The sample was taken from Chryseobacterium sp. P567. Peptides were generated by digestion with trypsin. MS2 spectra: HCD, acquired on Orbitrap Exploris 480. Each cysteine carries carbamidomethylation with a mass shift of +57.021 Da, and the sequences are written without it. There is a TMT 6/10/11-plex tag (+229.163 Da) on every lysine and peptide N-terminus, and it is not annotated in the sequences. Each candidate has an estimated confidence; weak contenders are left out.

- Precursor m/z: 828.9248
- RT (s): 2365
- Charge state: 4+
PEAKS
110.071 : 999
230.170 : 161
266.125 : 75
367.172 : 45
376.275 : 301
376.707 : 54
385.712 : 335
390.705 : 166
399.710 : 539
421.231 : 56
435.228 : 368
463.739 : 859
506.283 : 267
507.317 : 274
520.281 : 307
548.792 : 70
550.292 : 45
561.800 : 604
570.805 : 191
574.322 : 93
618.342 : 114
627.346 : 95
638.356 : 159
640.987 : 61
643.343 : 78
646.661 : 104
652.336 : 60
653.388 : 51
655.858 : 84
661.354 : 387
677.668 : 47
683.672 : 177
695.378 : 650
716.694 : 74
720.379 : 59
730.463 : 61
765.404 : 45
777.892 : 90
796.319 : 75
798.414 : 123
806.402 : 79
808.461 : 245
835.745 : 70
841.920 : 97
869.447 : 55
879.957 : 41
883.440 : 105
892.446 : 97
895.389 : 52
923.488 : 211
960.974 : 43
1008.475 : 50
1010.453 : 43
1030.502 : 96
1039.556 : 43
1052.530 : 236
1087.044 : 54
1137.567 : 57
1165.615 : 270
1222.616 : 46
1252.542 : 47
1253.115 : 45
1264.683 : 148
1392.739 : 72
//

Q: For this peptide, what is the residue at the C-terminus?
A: The residue is lysine (K).

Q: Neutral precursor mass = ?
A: 3311.670 Da, obtained as 4 × (m/z − 1.00728).

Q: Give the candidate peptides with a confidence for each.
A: ICASHAGLTLGEDGATHQVLEDIGMMK
How sure: 0.99

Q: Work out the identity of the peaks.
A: y1 = 376.275; y2 = 507.317; y3 = 638.356; y4 = 695.378; y5 = 808.461; y6 = 923.488; y7 = 1052.530; y8 = 1165.615; y9 = 1264.683; y10 = 1392.739; y11++ = 765.404; y14++ = 879.957; y17++ = 1030.502; y18++ = 1087.044; y19++ = 1137.567; y21++ = 1222.616; b3 = 574.322; b4 = 661.354; b5 = 798.414; b5++ = 399.710; b6 = 869.447; b6++ = 435.228; b7++ = 463.739; b8 = 1039.556; b8++ = 520.281; b9++ = 570.805; b10++ = 627.346; b11++ = 655.858; b12++ = 720.379; b13++ = 777.892; b14++ = 806.402; b15++ = 841.920; b16++ = 892.446; b17++ = 960.974; b17+++ = 640.987; b18+++ = 683.672; b19+++ = 716.694; b22++ = 1253.115; b22+++ = 835.745; b4-H2O = 643.343; b5-H2O++ = 390.705; b9-H2O++ = 561.800; b10-H2O++ = 618.342; b16-H2O++ = 883.440; internal HQ = 266.125; internal THQ = 367.172; imm(H) = 110.071; tag ion = 230.170

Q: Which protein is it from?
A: Transketolase (AOB46_15695, A0A0N0IV66, Chryseobacterium indologenes), residues 107 to 133; it is shared, with other genes numbering 5.

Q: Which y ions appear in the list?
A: y1, y2, y3, y4, y5, y6, y7, y8, y9, y10, y11, y14, y17, y18, y19 and y21.

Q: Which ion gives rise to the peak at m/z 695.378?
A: The peak at m/z 695.378 is the ion y4, which here means the last 4 residues (GMMK), charge 1+.